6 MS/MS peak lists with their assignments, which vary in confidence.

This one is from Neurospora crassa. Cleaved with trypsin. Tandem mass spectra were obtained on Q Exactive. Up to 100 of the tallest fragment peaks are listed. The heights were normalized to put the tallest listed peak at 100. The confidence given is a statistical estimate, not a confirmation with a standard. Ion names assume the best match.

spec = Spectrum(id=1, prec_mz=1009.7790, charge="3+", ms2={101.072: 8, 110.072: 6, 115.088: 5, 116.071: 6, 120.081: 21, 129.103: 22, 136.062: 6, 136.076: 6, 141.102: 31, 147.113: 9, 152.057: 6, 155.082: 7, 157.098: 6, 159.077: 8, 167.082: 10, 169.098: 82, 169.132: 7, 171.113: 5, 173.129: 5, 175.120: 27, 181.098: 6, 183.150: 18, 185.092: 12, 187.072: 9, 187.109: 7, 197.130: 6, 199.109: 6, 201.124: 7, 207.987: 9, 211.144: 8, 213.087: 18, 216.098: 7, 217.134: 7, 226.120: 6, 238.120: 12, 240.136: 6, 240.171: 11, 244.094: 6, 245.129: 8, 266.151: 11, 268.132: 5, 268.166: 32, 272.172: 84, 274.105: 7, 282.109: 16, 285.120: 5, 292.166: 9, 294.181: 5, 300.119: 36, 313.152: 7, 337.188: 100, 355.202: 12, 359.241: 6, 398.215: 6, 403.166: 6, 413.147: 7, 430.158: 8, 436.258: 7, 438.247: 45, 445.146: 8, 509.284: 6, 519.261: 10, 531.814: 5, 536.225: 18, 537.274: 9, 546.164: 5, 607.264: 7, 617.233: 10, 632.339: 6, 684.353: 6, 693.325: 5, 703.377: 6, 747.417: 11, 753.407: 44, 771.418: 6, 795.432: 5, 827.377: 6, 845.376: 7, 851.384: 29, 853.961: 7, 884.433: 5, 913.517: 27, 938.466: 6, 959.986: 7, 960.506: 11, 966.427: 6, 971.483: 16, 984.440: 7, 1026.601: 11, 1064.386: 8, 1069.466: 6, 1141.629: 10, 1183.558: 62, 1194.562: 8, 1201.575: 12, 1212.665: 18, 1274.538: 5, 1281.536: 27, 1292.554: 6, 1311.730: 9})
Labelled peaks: 175.120 (y1+ +R), 272.172 (y2+ +P), 536.225 (y4+ +PS[Phospho]), 607.264 (y5+ +A), 851.384 (y7+ +PF), 1069.466 (y9+ +SM), 1281.536 (y11+ +PD), 1201.575 (y23++), 187.072 (b2+ +DA), 274.105 (b3+ +S), 1292.554 (b13+), 438.247 (y4-H3PO4+), 509.284 (y5-H3PO4+), 753.407 (y7-H3PO4+), 971.483 (y9-H3PO4+), 1183.558 (y11-H3PO4+), 430.158 (b5-H3PO4+), 984.440 (b11-H3PO4+), 1064.386 (b11-H2O+), 1194.562 (b13-H3PO4+), 1274.538 (b13-H2O+), 159.077 (a2+), 268.166 (int(PAV)), 282.109 (int(PDS-H2O)), 300.119 (int(PDS)), 355.202 (int(PAVS)), 120.081 (F immonium)
Best match: DASSS[Phospho]PSPTATPIPAVSVPDSMPFAPS[Phospho]PR selected as M+1
Chance of being right: 50%
Competing matches: DASS[Phospho]SPSPTATPIPAVSVPDSMPFAPS[Phospho]PR selected as M+1 15%; DASSSPS[Phospho]PTATPIPAVSVPDSMPFAPS[Phospho]PR selected as M+1 15%; DASSSPSPTAT[Phospho]PIPAVSVPDSMPFAPS[Phospho]PR selected as M+1 5%
The fragments leave the site open.

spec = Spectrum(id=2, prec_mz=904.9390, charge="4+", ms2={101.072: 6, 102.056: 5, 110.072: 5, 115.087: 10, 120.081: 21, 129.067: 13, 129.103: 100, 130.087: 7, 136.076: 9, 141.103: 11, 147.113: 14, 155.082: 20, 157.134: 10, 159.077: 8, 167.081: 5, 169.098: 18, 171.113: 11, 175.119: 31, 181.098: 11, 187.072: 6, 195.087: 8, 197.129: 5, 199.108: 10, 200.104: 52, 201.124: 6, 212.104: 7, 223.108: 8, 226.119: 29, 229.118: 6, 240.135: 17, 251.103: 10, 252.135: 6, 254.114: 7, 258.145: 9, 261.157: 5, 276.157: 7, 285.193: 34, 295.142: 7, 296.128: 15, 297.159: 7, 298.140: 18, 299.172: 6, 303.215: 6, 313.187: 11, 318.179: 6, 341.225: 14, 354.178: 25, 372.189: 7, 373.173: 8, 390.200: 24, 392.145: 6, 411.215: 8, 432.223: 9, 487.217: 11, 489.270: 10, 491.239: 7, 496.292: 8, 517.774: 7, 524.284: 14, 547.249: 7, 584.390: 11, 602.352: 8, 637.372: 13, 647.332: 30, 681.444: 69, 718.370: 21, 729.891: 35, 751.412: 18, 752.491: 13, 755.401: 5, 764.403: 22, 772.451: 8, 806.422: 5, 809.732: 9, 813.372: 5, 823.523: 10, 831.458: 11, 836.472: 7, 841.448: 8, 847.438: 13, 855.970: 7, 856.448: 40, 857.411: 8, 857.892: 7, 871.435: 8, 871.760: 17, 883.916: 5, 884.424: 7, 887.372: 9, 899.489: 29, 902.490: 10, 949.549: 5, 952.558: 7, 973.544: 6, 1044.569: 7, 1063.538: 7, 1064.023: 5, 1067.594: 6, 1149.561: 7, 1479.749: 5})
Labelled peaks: 175.119 (y1+ +R), 303.215 (y2+ +K), 584.390 (y5+ +PAI), 681.444 (y6+ +P), 341.225 (y6++), 752.491 (y7+ +A), 823.523 (y8+ +A), 952.558 (y9+ +E), 1067.594 (y10+ +D), 129.067 (b2+ +AG), 200.104 (b3+ +A), 313.187 (b4+ +I), 836.472 (b9+), 949.549 (b10+ +I), 1479.749 (y14-H3PO4+), 847.438 (y16-H3PO4++), 101.072 (a2+), 285.193 (a4+), 240.135 (int(AAP)), 299.172 (int(QGL)), 354.178 (int(PQQ)), 392.145 (int(DFE)), 524.284 (int(PQQGL)), 637.372 (int(PQQGLI)), 102.056 (E immonium), 120.081 (F immonium)
Best match: AGAIPQQGLINPTATDFEDVDVS[Phospho]EDEAAPPAIKR selected as M+1
Chance of being right: 75%
Competing matches: AGAIPQQGLINPTAT[Phospho]DFEDVDVSEDEAAPPAIKR selected as M+1 5%; AGAIPQQGLINPT[Phospho]ATDFEDVDVSEDEAAPPAIKR selected as M+1 5%; something else 15%
The fragments leave the site open.

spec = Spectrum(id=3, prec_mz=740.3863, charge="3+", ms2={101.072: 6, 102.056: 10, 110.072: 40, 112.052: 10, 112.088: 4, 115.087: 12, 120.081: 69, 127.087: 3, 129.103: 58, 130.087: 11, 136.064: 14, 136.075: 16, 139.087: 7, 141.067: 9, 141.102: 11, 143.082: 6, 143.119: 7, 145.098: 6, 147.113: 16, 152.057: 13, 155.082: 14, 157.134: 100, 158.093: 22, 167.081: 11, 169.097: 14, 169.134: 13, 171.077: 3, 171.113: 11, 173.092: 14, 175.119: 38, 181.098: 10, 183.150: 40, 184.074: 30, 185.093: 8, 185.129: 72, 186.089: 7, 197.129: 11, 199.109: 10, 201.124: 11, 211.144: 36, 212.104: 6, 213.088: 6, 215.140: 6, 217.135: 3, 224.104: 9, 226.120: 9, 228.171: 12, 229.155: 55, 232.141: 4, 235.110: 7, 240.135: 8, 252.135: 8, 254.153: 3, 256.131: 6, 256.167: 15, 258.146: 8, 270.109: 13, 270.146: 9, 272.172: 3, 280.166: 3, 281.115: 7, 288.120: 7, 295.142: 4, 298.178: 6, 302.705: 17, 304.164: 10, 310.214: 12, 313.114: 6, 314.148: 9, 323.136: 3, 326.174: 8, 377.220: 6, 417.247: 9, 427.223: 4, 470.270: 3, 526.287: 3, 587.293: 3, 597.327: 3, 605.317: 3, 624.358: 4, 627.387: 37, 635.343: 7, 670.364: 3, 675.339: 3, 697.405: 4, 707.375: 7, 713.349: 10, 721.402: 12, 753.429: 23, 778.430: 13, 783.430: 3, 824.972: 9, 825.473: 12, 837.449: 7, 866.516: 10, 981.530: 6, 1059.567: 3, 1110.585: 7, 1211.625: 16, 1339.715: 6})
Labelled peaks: 175.119 (y1+ +R), 304.164 (y2+ +E), 417.247 (y3+ +L), 627.387 (y5+ +PL), 185.129 (b2+ +AL), 256.167 (b3+ +A), 158.093 (y1-NH3+), 753.429 (y7-H3PO4+), 377.220 (y7-H3PO4++), 866.516 (y8-H3PO4+), 981.530 (y9-H3PO4+), 1110.585 (y10-H3PO4+), 1211.625 (y11-H3PO4+), 1339.715 (y12-H3PO4+), 670.364 (y12-H3PO4++), 824.972 (y15-H3PO4++), 157.134 (a2+), 228.171 (a3+), 270.109 (int(ATD-H2O)), 288.120 (int(ATD)), 310.214 (int(PIV)), 326.174 (int(DPI)), 427.223 (int(TDPI)), 102.056 (E immonium), 112.088 (R-NH3 immonium), 825.473 (y15-H3PO4++ M+1)
Best match: ALATDPIVKTEDIGS[Phospho]PLLER selected as M+1
Chance of being right: 95%
Competing matches: none close

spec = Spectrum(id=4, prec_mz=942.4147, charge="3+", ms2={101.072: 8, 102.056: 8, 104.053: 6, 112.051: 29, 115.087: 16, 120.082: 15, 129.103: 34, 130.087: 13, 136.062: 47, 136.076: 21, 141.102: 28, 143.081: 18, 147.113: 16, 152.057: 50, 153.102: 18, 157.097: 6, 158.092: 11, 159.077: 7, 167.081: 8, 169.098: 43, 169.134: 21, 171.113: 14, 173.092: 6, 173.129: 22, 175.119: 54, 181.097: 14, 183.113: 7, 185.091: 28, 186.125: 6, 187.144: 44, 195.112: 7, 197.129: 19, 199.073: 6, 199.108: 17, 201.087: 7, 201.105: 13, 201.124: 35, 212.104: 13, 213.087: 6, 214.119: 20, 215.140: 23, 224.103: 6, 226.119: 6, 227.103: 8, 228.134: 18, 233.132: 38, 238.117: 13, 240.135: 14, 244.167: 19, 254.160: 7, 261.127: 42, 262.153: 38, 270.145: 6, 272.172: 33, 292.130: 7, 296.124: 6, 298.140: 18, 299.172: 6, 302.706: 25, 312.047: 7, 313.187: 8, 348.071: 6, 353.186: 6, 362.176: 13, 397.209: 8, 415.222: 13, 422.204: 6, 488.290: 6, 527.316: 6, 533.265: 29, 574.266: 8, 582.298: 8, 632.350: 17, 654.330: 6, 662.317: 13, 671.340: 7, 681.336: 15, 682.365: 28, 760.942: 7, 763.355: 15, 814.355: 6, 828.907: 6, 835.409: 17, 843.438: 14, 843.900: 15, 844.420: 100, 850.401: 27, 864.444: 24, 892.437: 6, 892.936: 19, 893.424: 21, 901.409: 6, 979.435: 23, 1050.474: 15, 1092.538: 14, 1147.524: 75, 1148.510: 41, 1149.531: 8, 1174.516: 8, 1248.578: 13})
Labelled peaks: 175.119 (y1+ +R), 262.153 (y2+ +S), 533.265 (y5+ +AAE), 662.317 (y6+ +E), 763.355 (y7+ +T), 850.401 (y8+ +S), 979.435 (y9+ +E), 1050.474 (y10+ +A), 1147.524 (y11+ +P), 574.266 (y11++), 1248.578 (y12+ +T), 261.127 (b2+ +M[Oxidation]L), 362.176 (b3+ +T), 158.092 (y1-NH3+), 197.129 (b2-CH4SO+), 233.132 (a2+), 270.145 (int(TPA)), 298.140 (int(PAE)), 102.056 (E immonium), 104.053 (M immonium)
Best match: M[Oxidation]LTTSSGLMT[Phospho]PTGTTTPAESTEAAESR selected as M+1
Chance of being right: 30%
Competing matches: M[Oxidation]LTTS[Phospho]SGLMTPTGTTTPAESTEAAESR selected as M+1 15%; M[Oxidation]LTTSS[Phospho]GLMTPTGTTTPAESTEAAESR selected as M+1 15%; M[Oxidation]LTT[Phospho]SSGLMTPTGTTTPAESTEAAESR selected as M+1 10%; something else 30%
The fragments leave the site open.

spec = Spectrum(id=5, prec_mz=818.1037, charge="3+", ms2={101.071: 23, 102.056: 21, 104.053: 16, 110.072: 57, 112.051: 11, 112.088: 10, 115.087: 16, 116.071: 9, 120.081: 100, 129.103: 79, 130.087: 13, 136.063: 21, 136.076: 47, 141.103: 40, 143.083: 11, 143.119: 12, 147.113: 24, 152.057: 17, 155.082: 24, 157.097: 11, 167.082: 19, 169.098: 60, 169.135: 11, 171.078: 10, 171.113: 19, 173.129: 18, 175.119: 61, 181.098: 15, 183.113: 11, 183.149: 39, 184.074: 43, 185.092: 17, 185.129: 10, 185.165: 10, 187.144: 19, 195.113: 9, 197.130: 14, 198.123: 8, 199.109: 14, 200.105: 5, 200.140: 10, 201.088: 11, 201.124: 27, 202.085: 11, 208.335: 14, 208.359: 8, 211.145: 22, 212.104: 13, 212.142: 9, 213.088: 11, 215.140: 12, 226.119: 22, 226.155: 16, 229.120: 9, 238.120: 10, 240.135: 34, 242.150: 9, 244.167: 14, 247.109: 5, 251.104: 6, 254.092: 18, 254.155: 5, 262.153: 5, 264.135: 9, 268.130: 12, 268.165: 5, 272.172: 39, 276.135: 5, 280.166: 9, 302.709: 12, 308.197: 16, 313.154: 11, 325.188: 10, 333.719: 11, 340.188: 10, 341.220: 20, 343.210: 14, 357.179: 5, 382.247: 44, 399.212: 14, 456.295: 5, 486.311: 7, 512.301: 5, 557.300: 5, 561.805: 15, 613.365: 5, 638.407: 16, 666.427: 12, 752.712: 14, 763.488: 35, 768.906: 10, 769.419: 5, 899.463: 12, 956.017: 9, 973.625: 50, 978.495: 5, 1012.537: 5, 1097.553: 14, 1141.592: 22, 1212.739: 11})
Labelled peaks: 175.119 (y1+ +R), 343.210 (y3+ +PA), 456.295 (y4+ +I), 666.427 (y6+ +PL), 333.719 (y6++), 763.488 (y7+ +P), 382.247 (y7++), 973.625 (y9+ +PL), 1212.739 (y12+ +PAA), 171.078 (b2-H3PO4+), 899.463 (b9-H3PO4+), 1012.537 (b10-H3PO4+), 1141.592 (b11-H3PO4+), 102.056 (E immonium), 112.088 (R-NH3 immonium)
Best match: T[Phospho]SRVLSSADLEPAAPLPPLIPAR selected as M+1
Chance of being right: 30%
Competing matches: TS[Phospho]RVLSSADLEPAAPLPPLIPAR selected as M+1 25%; TSRVLS[Phospho]SADLEPAAPLPPLIPAR selected as M+1 25%; TSRVLSS[Phospho]ADLEPAAPLPPLIPAR selected as M+1 10%
The fragments leave the site open.

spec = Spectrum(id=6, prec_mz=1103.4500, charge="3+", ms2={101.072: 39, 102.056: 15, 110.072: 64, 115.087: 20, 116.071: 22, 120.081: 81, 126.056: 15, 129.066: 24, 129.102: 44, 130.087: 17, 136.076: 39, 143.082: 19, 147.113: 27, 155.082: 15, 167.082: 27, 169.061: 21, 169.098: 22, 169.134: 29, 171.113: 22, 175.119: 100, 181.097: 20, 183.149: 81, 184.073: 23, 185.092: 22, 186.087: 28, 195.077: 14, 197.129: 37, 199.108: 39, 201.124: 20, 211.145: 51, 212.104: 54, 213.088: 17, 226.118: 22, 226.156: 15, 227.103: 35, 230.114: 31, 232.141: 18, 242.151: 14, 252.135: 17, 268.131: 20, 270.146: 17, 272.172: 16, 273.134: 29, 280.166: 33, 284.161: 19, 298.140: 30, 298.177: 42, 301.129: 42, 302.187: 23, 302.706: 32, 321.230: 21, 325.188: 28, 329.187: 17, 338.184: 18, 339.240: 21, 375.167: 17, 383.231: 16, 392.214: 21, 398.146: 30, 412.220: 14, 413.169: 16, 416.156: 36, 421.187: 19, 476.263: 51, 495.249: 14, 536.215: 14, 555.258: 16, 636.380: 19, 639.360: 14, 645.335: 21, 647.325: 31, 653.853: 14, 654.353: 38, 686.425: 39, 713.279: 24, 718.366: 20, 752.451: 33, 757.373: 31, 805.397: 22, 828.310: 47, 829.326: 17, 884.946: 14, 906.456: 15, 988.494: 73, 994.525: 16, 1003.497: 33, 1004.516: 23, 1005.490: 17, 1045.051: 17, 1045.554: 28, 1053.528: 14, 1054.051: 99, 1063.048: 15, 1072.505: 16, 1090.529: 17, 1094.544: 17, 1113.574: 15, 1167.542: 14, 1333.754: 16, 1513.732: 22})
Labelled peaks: 175.119 (y1+ +R), 421.187 (y3+ +MD), 536.215 (y4+ +D), 988.494 (y8+), 1513.732 (y13+), 757.373 (y13++), 301.129 (b2+ +HY), 416.156 (b3+ +D), 713.279 (b6+ +PAE), 828.310 (b7+ +D), 398.146 (b3-H2O+), 273.134 (a2+), 298.140 (int(PAE)), 413.169 (int(DPAE)), 102.056 (E immonium), 110.072 (H immonium), 136.076 (Y immonium)
Best match: HYDPAEDPS[Phospho]DDDEEVPEAIDPNKIDMDR selected as M+1
Chance of being right: 90%
Competing matches: none close